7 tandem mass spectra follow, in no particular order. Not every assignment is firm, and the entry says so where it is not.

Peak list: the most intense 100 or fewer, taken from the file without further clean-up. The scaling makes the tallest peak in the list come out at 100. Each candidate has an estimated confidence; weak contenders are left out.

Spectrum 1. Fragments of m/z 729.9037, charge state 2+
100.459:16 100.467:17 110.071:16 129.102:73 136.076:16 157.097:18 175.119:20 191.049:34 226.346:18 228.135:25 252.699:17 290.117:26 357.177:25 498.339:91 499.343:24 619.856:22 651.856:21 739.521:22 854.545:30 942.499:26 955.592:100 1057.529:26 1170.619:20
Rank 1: (carb)-IAEM(ox)TDIKPILR
Est. probability: 90%
Modified residues: carbamylation on the N-terminus and oxidation on M4; Precursor error: +1.1 ppm; Explained intensity: 67%; From protein: Presequence protease, mitochondrial (Pitrm1, Q8K411); Neutral mass: 1457.793 Da
Matched peaks: 129.102 (a1), 157.097 (b1), 175.119 (y1), 228.135 (b2), 357.177 (b3), 498.339 (y4), 499.343 (y4+i), 619.856 (y11-CH4SO^2), 651.856 (y11^2), 739.521 (y6), 854.545 (y7), 955.592 (y8)

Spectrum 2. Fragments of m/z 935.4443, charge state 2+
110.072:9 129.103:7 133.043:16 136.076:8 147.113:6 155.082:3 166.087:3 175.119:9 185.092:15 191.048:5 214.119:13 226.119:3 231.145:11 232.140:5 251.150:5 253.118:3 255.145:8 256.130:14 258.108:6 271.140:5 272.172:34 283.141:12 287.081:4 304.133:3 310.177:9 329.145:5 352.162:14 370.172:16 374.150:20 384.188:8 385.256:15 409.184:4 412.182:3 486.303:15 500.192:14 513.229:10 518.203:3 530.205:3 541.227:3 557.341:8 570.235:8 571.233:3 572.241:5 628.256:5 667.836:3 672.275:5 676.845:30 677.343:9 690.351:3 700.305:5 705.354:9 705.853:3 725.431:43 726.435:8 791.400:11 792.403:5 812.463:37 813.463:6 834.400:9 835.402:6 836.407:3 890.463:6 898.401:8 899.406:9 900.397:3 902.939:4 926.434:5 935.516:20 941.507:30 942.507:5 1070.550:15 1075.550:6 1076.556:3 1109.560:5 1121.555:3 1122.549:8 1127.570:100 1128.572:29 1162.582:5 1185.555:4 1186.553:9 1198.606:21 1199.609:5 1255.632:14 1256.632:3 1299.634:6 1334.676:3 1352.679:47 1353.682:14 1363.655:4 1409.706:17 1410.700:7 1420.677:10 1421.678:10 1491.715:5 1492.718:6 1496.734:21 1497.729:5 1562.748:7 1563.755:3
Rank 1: (carb)-GLC(cam)SGPGAGEESPAATLPR
Est. probability: 85%
Modified residues: carbamylation on the N-terminus and carbamidomethylation on C3; Precursor error: +2.9 ppm; Explained intensity: 67%; From protein: Membrane-associated progesterone receptor component 2 (Pgrmc2, Q80UU9); Neutral mass: 1868.874 Da
Matched peaks: 133.043 (imm C(cam)), 155.082 (GP internal), 175.119 (y1), 185.092 (SP internal), 214.119 (b2), 226.119 (PGA internal), 255.145 (y2-NH3), 256.130 (SPA internal), 258.108 (AGE internal), 272.172 (y2), 283.141 (GPGA internal), 374.150 (b3), 385.256 (y3), 412.182 (PGAGE internal), 486.303 (y4), 500.192 (b5-H2O), 518.203 (b5), 541.227 (PGAGEE internal), 557.341 (y5), 667.836 (y14-H2O^2), 672.275 (b7), 676.845 (y14^2), 677.343 (y14^2+i), 705.354 (y15^2), 705.853 (y15^2+i), 725.431 (y7), 726.435 (y7+i), 812.463 (y8), 813.463 (y8+i), 926.434 (precursor-H2O^2), 941.507 (y9), 942.507 (y9+i), 1070.550 (y10), 1109.560 (y11-H2O), 1127.570 (y11), 1128.572 (y11+i), 1198.606 (y12), 1199.609 (y12+i), 1255.632 (y13), 1256.632 (y13+i), 1334.676 (y14-H2O), 1352.679 (y14), 1353.682 (y14+i), 1409.706 (y15), 1410.700 (y15+i), 1496.734 (y16), 1497.729 (y16+i)

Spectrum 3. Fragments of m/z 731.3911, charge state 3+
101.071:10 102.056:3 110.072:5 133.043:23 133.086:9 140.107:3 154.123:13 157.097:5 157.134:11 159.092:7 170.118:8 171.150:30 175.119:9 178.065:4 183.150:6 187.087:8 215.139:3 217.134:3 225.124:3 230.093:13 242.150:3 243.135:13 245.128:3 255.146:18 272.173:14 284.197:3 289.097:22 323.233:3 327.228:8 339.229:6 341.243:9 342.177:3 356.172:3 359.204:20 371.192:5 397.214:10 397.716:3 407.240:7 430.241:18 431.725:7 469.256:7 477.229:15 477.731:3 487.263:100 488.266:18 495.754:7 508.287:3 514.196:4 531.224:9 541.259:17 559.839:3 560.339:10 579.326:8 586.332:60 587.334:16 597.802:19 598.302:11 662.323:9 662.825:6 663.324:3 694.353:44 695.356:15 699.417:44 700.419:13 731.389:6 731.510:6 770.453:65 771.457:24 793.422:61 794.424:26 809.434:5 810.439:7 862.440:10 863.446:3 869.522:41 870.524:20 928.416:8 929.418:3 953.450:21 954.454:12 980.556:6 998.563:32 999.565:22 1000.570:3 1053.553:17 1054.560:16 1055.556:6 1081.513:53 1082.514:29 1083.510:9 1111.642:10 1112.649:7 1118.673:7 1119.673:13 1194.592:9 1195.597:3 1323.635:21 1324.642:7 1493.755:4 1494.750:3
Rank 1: (carb)-LLHTADVC(cam)QLEVALVGASPR
Est. probability: 85%
Modified residues: carbamylation on the N-terminus and carbamidomethylation on C8; Precursor error: +4.3 ppm; Explained intensity: 80%; From protein: Glycosylated lysosomal membrane protein (Glmp, Q9JHJ3); Neutral mass: 2191.151 Da
Matched peaks: 101.071 (imm Q), 102.056 (imm E), 110.072 (imm H), 133.043 (imm C(cam)), 157.097 (b1), 175.119 (y1), 215.139 (LE-CO internal), 225.124 (LE-H2O internal), 242.150 (QL internal), 243.135 (LE internal), 255.146 (y2-NH3), 272.173 (y2), 284.197 (VAL internal), 289.097 (C(cam)Q internal), 342.177 (y3-NH3), 359.204 (y3), 371.192 (QLE internal), 397.214 (b7^2), 397.716 (b7^2+i), 407.240 (b3), 430.241 (y4), 469.256 (y5-H2O), 477.229 (b8^2), 477.731 (b8^2+i), 487.263 (y5), 488.266 (y5+i), 508.287 (b4), 531.224 (C(cam)QLE internal), 541.259 (b9^2), 579.326 (b5), 586.332 (y6), 587.334 (y6+i), 597.802 (b10^2), 598.302 (b10^2+i), 662.323 (b11^2), 662.825 (b11^2+i), 663.324 (b11^2+2i), 694.353 (b6), 695.356 (b6+i), 699.417 (y7), 700.419 (y7+i), 731.389 (precursor^3), 770.453 (y8), 771.457 (y8+i), 793.422 (b7), 794.424 (b7+i), 869.522 (y9), 870.524 (y9+i), 953.450 (b8), 954.454 (b8+i), 980.556 (y10-H2O), 998.563 (y10), 999.565 (y10+i), 1000.570 (y10+2i), 1081.513 (b9), 1082.514 (b9+i), 1083.510 (b9+2i), 1111.642 (y11), 1112.649 (y11+i), 1194.592 (b10), 1195.597 (b10+i), 1323.635 (b11), 1324.642 (b11+i), 1493.755 (b13), 1494.750 (b13+i)

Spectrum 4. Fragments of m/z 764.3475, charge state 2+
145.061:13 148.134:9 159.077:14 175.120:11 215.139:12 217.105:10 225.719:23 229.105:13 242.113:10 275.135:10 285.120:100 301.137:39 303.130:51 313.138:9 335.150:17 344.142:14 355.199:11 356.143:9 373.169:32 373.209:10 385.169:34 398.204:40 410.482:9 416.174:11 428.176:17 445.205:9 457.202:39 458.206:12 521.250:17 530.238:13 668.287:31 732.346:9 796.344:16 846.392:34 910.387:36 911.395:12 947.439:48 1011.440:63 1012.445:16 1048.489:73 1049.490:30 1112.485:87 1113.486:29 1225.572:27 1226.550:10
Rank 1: (carb)-TGTLTTNQM(ox)SVC(cam)R
Est. probability: 85%
Modified residues: carbamylation on the N-terminus, oxidation on M9 and carbamidomethylation on C12; Precursor error: -0.8 ppm; Explained intensity: 72%; Neutral mass: 1526.680 Da
Matched peaks: 145.061 (b1), 159.077 (GT internal), 175.120 (y1), 215.139 (TL internal), 275.135 (a3), 285.120 (b3-H2O), 303.130 (b3), 335.150 (y2), 373.209 (GTLT internal), 398.204 (b4-H2O), 445.205 (TTNQ internal), 521.250 (y4), 668.287 (y5), 732.346 (b7), 796.344 (y6), 846.392 (y7-CH4SO), 910.387 (y7), 911.395 (y7+i), 947.439 (y8-CH4SO), 1011.440 (y8), 1012.445 (y8+i), 1048.489 (y9-CH4SO), 1049.490 (y9-CH4SO+i), 1112.485 (y9), 1113.486 (y9+i), 1225.572 (y10)

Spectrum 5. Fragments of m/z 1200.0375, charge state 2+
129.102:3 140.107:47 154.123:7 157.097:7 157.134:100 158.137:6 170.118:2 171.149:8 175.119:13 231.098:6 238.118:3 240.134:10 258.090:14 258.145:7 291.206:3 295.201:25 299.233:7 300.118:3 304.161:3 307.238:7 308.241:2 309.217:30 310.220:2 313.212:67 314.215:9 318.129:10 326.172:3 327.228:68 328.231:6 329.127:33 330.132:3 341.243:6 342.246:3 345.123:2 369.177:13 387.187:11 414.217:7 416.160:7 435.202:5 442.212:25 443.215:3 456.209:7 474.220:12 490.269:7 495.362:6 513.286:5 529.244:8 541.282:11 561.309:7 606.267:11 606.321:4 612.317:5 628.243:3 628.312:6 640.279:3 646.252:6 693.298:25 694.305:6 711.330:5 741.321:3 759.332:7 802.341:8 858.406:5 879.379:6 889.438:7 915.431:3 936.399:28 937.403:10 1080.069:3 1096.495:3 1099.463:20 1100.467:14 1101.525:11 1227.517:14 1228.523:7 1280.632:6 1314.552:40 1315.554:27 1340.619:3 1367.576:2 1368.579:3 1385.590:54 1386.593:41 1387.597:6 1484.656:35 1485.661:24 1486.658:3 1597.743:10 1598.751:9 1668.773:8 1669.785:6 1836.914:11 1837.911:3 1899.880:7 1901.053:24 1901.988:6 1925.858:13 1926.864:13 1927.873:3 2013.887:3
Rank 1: (carb)-LTESPC(cam)ALVASQYGWSGNMER
Est. probability: 90%
Modified residues: carbamylation on the N-terminus and carbamidomethylation on C6; Precursor error: -3.2 ppm; Explained intensity: 52%; From protein: Endoplasmin (Hsp90b1, P08113); Neutral mass: 2398.060 Da
Matched peaks: 129.102 (a1), 157.097 (b1), 175.119 (y1), 240.134 (b2-H2O), 258.145 (b2), 300.118 (TES-H2O internal), 304.161 (y2), 318.129 (TES internal), 329.127 (PC(cam)A internal), 330.132 (PC(cam)A internal+i), 345.123 (SPC(cam) internal), 369.177 (b3-H2O), 387.187 (b3), 416.160 (SPC(cam)A internal), 435.202 (y3), 442.212 (PC(cam)AL internal), 443.215 (PC(cam)AL internal+i), 456.209 (b4-H2O), 474.220 (b4), 541.282 (PC(cam)ALV internal), 606.267 (y5), 612.317 (PC(cam)ALVA internal), 693.298 (y6), 694.305 (y6+i), 802.341 (b7), 879.379 (y7), 915.431 (b8), 936.399 (y8), 937.403 (y8+i), 1099.463 (y9), 1100.467 (y9+i), 1227.517 (y10), 1228.523 (y10+i), 1314.552 (y11), 1315.554 (y11+i), 1367.576 (y12-H2O), 1368.579 (y12-H2O+i), 1385.590 (y12), 1386.593 (y12+i), 1387.597 (y12+2i), 1484.656 (y13), 1485.661 (y13+i), 1486.658 (y13+2i), 1597.743 (y14), 1598.751 (y14+i), 1668.773 (y15), 1669.785 (y15+i), 1925.858 (y17), 1926.864 (y17+i), 1927.873 (y17+2i)

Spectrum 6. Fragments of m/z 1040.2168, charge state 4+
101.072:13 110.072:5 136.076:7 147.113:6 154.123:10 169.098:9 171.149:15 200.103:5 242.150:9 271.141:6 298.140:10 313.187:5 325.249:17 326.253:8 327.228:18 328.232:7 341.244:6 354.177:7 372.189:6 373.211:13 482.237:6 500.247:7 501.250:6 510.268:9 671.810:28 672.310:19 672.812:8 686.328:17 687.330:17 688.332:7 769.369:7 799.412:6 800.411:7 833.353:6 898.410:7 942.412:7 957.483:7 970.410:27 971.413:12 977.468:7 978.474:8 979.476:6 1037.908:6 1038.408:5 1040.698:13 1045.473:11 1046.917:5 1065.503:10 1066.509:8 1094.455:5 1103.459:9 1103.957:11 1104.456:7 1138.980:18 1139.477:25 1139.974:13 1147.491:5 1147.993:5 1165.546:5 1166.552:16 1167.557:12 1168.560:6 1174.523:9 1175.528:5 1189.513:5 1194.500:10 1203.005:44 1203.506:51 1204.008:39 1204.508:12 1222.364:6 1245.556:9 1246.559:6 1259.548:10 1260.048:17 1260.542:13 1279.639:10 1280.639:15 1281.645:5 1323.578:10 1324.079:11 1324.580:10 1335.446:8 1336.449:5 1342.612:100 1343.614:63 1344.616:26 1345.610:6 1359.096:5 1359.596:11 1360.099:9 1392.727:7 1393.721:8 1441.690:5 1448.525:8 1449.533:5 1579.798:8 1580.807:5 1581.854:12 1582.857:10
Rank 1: C(pyrocam)SDYDSDGSHDLIGTFHTTLAQLQAVPAEFEC(cam)VHPEK
Est. probability: 70%
Neutral mass: 4156.838 Da
Matched peaks: 101.072 (imm Q), 110.072 (imm H), 136.076 (imm Y), 147.113 (y1), 169.098 (PA internal), 200.103 (AQ internal), 242.150 (QL internal), 298.140 (PAE internal), 313.187 (LAQ internal), 373.211 (y3), 510.268 (y4), 671.810 (y11^2), 672.310 (y11^2+i), 672.812 (y11^2+2i), 769.369 (y6), 898.410 (y7), 1037.908 (b19-H2O^2), 1038.408 (b19-H2O^2+i), 1045.473 (y8), 1046.917 (b19^2), 1094.455 (b20-H2O^2), 1103.459 (b20^2), 1103.957 (b20^2+i), 1104.456 (b20^2+2i), 1138.980 (b21^2), 1139.477 (b21^2+i), 1139.974 (b21^2+2i), 1174.523 (y9), 1175.528 (y9+i), 1194.500 (b22-NH3^2), 1203.005 (b22^2), 1203.506 (b22^2+i), 1204.008 (b22^2+2i), 1204.508 (b22^2+3i), 1222.364 (b11), 1245.556 (y10), 1246.559 (y10+i), 1259.548 (b23^2), 1260.048 (b23^2+i), 1260.542 (b23^2+2i), 1323.578 (b24^2), 1324.079 (b24^2+i), 1324.580 (b24^2+2i), 1335.446 (b12), 1336.449 (b12+i), 1342.612 (y11), 1343.614 (y11+i), 1344.616 (y11+2i), 1345.610 (y11+3i), 1359.096 (b25^2), 1359.596 (b25^2+i), 1360.099 (b25^2+2i), 1441.690 (y12), 1448.525 (b13), 1449.533 (b13+i)

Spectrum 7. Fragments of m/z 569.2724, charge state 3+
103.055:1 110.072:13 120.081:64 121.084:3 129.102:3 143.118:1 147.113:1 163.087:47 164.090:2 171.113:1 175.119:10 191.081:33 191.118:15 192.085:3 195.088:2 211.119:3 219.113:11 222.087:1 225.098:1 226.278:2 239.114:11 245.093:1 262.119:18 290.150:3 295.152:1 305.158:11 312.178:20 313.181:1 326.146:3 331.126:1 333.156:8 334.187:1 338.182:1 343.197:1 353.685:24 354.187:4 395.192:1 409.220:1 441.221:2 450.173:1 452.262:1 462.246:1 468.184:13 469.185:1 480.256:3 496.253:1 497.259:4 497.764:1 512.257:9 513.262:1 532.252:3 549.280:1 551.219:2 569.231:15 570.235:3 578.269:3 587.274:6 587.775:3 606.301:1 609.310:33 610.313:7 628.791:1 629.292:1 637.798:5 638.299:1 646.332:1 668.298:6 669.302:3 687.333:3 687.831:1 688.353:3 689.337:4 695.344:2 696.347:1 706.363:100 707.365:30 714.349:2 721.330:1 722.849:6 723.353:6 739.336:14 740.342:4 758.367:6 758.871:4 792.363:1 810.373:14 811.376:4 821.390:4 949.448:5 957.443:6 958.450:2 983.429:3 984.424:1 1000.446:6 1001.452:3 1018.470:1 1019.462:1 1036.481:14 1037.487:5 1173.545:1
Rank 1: (carb)-FAAVTHSQDPPAEHR
Est. probability: 90%
Modified residues: carbamylation on the N-terminus; Precursor error: -0.9 ppm; Explained intensity: 81%; From protein: Major facilitator superfamily domain-containing protein 10 (Mfsd10, Q9D2V8); Neutral mass: 1704.795 Da
Matched peaks: 110.072 (imm H), 120.081 (imm F), 121.084 (imm F+i), 143.118 (AV-CO internal), 163.087 (a1), 164.090 (a1+i), 171.113 (AV internal), 175.119 (y1), 191.081 (b1), 192.085 (b1+i), 211.119 (TH-CO internal), 225.098 (HS internal), 239.114 (TH internal), 262.119 (b2), 295.152 (y2-NH3), 305.158 (y5^2), 312.178 (y2), 313.181 (y2+i), 326.146 (THS internal), 331.126 (SQD internal), 333.156 (b3), 338.182 (VTH internal), 343.197 (AAVT internal), 353.685 (y6^2), 354.187 (y6^2+i), 395.192 (PPAE internal), 409.220 (AVTH internal), 441.221 (y3), 468.184 (HSQD internal), 469.185 (HSQD internal+i), 512.257 (y4), 513.262 (y4+i), 532.252 (PPAEH internal), 578.269 (y10-H2O^2), 587.274 (y10^2), 587.775 (y10^2+i), 609.310 (y5), 610.313 (y5+i), 628.791 (y11-H2O^2), 629.292 (y11-H2O^2+i), 637.798 (y11^2), 638.299 (y11^2+i), 687.333 (y12^2), 687.831 (y12^2+i), 688.353 (y6-H2O), 689.337 (y6-NH3), 706.363 (y6), 707.365 (y6+i), 722.849 (y13^2), 723.353 (y13^2+i), 758.367 (y14^2), 758.871 (y14^2+i), 821.390 (y7), 949.448 (y8), 983.429 (b9-NH3), 984.424 (b9-NH3+i), 1000.446 (b9), 1001.452 (b9+i), 1018.470 (y9-H2O), 1036.481 (y9), 1037.487 (y9+i), 1173.545 (y10)

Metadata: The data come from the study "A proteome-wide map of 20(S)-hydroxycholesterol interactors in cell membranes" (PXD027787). Origin (species): Mus musculus. The proteins had been digested by trypsin. The data were collected using HCD fragmentation.